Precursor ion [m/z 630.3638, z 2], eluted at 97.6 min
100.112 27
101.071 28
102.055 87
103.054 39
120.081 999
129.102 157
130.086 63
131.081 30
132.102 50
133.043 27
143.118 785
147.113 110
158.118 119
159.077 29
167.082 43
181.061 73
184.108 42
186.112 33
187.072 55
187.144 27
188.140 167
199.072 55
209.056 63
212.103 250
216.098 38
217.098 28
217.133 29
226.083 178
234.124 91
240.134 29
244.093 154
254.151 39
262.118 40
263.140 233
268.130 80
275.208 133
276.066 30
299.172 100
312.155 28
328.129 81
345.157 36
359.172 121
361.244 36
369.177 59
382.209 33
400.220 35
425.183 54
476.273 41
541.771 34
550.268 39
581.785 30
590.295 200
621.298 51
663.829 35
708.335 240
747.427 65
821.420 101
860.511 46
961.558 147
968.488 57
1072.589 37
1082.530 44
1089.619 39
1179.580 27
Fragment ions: 147.113 [y1 +K]; 361.244 [y3 +TI]; 476.273 [y4 +D]; 747.427 [y7 +SAI]; 860.511 [y8 +L]; 961.558 [y9 +T]; 1089.619 [y10 +Q]; 299.172 [b2 +(+57.02)-IQ]; 400.220 [b3 +T]; 129.102 [y1-H2O]; 130.086 [y1-NH3]; 1072.589 [y10-NH3]; 382.209 [b3-H2O]; 143.118 [a1]; 101.071 [immonium Q]
Rank 1: (+57.02)-IQTLSAIDTIK
P(correct): 0.75
Close rivals: something unlisted - 0.25

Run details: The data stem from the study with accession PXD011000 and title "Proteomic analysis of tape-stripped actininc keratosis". The sample comes from Homo sapiens. Recorded for this sample: material: skin stratum corneum (tape strip); clinical group: actinic keratosis lesion. The protein sample was treated with trypsin for digestion. Measured on Q Exactive (HCD).